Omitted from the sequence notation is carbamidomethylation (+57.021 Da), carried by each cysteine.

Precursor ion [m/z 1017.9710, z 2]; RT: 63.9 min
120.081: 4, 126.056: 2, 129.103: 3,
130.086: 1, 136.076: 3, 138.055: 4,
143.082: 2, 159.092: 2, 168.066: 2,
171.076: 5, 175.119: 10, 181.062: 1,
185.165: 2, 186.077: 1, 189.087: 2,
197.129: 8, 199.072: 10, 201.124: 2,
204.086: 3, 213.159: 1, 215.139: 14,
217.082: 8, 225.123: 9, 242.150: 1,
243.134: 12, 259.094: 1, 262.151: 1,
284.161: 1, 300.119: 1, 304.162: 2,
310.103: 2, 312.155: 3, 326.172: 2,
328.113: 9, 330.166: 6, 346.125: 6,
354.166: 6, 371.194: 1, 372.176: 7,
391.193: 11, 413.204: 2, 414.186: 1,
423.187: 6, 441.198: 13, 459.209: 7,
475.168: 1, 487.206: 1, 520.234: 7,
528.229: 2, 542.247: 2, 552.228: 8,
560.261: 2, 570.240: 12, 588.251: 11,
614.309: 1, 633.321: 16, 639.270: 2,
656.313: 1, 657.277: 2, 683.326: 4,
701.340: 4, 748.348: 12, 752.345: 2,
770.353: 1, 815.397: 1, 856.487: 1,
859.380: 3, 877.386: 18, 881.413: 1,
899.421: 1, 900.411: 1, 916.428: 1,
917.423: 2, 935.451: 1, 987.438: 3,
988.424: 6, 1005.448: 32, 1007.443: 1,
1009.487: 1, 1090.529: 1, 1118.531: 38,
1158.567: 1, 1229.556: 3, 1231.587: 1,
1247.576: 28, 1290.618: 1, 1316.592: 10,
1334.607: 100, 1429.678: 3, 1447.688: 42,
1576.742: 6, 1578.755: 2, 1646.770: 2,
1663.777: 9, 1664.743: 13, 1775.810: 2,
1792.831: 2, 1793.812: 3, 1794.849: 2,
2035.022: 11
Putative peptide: ELESQ[Deamidated]ISELQEDLESER [firm]
PTMs: deamidation on Q5; Formula: C83H135N21O38; Calculated monoisotopic mass: 2033.9277 Da; Mass error: -0.1 ppm; Intensity explained: 78%; Cleavages seen: 15 of 16; Source protein: Myosin-9 (MYH9, P35579); Position in protein: 1108-1124; Precursor neutral mass: 2033.927 Da; Stretches of unproven order: E1-L2
What each peak is:
175.119: y1
189.087: int ES-CO
199.072: int ES-H2O
201.124: int IS
215.139: a2
217.082: int ES
225.123: b2-H2O
242.150: int LQ
243.134: b2
304.162: y2
312.155: int LES-H2O
328.113: int ESQ[Deamidated]-H2O
330.166: int LES
346.125: int ESQ[Deamidated]
354.166: b3-H2O
371.194: int ELQ
372.176: b3
391.193: y3
441.198: b4-H2O
459.209: b4
487.206: int EDLE
520.234: y4
560.261: a5
570.240: b5-H2O
588.251: b5
633.321: y5
683.326: b6-H2O
701.340: b6
748.348: y6
770.353: b7-H2O
859.380: y7-H2O
877.386: y7
987.438: y8-H2O
988.424: y8-NH3
1005.448: y8
1118.531: y9
1229.556: y10-H2O
1247.576: y10
1316.592: y11-H2O
1334.607: y11
1429.678: y12-H2O
1447.688: y12
1576.742: y13
1663.777: y14

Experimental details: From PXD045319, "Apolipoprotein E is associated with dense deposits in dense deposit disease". Material from Homo sapiens was analysed. Sample details: material: laser-microdissected glomeruli (FFPE kidney biopsy). enzyme=trypsin.